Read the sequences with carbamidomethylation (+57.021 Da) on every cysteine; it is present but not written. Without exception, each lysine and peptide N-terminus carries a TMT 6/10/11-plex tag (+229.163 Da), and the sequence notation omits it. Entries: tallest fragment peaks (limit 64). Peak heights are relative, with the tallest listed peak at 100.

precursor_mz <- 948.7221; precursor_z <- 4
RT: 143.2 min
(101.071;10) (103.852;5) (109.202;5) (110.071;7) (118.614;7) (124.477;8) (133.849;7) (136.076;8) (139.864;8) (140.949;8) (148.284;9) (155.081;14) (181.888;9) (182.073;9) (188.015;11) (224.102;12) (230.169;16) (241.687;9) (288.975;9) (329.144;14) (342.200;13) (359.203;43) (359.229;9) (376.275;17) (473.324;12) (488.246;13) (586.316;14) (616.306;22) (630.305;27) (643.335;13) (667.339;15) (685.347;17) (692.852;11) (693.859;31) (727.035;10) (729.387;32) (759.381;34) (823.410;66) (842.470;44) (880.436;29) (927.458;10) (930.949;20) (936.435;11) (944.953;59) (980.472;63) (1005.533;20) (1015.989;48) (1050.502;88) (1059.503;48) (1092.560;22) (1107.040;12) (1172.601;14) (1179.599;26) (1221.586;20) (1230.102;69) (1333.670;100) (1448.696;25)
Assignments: imm. Q 101.07; imm. Y 136.08; internal PG 155.08; intact tag 230.17; internal PGSS 329.14; internal LLD 342.20; y3 359.20; y4 488.25; b8 2+ 586.32; y5 616.31; b9 2+ 643.34; y12 2+ 667.34; b10-NH3 2+ 685.35; b10 2+ 693.86; y6 729.39; b11 2+ 759.38; b12 2+ 823.41; y7 842.47; b13 2+ 880.44; b14-NH3 2+ 936.44; b14 2+ 944.95; b15 2+ 980.47; y8 1005.53; b16 2+ 1015.99; b17-H2O 2+ 1050.50; b17 2+ 1059.50; y9 1092.56; b18-H2O 2+ 1107.04; y10 1179.60; b20-NH3 2+ 1221.59; b20 2+ 1230.10; y12 1333.67; y13 1448.70
Match: REDAITQQNTMQNEAASLLDPGSSYLLQEPSR
Conf.: 99%
Alternatives: none in contention
Modifications: only the fixed ones
Elemental formula: C156[13C]4H260N45[15N]O58S
Theoretical neutral mass: 3790.8635 Da
Matched intensity: 81%
Source protein: Pro-apoptotic WT1 regulator (PAWR, A0ABI7X3Y7)
Position in protein: 192-223
Organism: Felis catus
Order taken from the database: R1-Q8, P21-G22, P30-R32

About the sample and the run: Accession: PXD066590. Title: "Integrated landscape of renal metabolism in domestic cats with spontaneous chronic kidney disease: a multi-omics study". Sample: Felis catus. Recorded for this sample: material: kidney cortex. The enzyme used for digestion was trypsin. Data acquired on Orbitrap Fusion Lumos.